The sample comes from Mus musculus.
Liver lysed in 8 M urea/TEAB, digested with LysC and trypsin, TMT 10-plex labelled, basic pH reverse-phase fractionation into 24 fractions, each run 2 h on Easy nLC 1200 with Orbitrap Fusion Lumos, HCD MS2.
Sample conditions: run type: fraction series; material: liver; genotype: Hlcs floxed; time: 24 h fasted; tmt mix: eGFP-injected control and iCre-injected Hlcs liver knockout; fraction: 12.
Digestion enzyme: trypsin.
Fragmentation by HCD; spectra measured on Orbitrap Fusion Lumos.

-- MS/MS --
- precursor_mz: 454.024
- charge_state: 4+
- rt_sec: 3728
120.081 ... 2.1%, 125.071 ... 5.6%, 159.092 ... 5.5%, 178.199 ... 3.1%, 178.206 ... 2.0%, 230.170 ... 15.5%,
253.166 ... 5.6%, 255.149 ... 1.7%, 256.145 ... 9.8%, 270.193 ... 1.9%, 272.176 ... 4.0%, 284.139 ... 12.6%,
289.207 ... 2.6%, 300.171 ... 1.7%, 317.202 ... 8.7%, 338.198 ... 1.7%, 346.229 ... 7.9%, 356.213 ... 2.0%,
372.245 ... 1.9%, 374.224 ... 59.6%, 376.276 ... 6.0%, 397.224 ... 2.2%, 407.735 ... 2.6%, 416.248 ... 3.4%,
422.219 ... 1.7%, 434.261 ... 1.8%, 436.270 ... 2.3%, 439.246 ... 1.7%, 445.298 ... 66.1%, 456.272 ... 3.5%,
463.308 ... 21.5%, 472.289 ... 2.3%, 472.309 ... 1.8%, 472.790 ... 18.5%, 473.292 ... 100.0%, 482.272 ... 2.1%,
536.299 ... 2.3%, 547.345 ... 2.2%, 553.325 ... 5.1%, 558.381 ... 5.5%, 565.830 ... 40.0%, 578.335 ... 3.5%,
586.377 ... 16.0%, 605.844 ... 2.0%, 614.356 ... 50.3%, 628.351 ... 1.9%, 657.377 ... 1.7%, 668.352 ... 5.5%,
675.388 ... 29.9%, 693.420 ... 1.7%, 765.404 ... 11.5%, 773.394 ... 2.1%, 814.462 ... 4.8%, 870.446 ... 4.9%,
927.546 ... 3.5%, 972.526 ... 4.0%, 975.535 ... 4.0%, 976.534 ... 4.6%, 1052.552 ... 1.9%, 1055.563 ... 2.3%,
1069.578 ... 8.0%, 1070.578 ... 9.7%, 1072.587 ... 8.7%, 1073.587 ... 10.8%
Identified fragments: y1 +K[TMT6plex] = 376.276; y2 +S = 463.308; y3 +D = 578.335; y4 +P = 675.388; y4^2 = 338.198; y5^2 +R = 416.248; y6^2 +L = 472.790; y7^2 +W = 565.830; y8^2 +P = 614.356; b1 +[TMT6plex]-S = 317.202; b2 +G = 374.224; b3 +V = 473.292; b4 +L = 586.377; y4-H2O = 657.377; y5-NH3 = 814.462; y5-NH3^2 = 407.735; y6-NH3 = 927.546; y8-NH3^2 = 605.844; b2-H2O = 356.213; a1 = 289.207; a2 = 346.229; a3 = 445.298; a4 = 558.381; PW-CO internal = 256.145; LR internal = 270.193; WL-CO internal = 272.176; PW internal = 284.139; WL internal = 300.171; LPW internal = 397.224; WLR internal = 456.272; LRPD internal = 482.272; PWLR internal = 553.325; PWLRPD internal = 765.404; immonium W = 159.092; intact tag = 230.170
Putative peptide: [TMT6plex]-SGVLPWLRPDSK[TMT6plex] (confidence 99%)
Elemental formula: C78[13C]8H139N19[15N]2O21; Intensity explained: 83%; Cleavages seen: 11 of 11; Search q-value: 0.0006; From protein: S-adenosylmethionine synthase isoform type-1 (Mat1a, Q91X83); Organism: Mus musculus; Precursor neutral mass: 1812.067 Da; Order not fixed by the main ion series: none